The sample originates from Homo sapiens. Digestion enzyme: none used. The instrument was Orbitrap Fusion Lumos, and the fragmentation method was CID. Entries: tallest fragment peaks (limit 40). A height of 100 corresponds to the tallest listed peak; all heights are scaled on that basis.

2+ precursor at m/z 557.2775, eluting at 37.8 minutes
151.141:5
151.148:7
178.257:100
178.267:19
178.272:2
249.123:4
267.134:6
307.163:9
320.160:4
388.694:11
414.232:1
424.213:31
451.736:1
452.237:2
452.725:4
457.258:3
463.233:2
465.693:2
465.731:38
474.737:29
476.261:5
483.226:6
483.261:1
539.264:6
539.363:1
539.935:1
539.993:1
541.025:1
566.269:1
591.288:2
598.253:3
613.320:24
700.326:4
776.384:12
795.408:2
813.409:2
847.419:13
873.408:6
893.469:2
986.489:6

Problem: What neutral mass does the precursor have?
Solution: 1112.540 Da, from (m/z − 1.00728) × 2.

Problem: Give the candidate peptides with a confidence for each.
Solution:
#1 RTFAHYATF (0.99)

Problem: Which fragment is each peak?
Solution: [(249.123, "y2-H2O+"), (267.134, "y2+"), (307.163, "b5++"), (320.160, "y3-H2O+"), (388.694, "b6++"), (424.213, "b7++"), (465.731, "b8-H2O++"), (474.737, "b8++"), (476.261, "b4+"), (483.226, "y4-H2O+"), (613.320, "b5+"), (776.384, "b6+"), (847.419, "b7+")]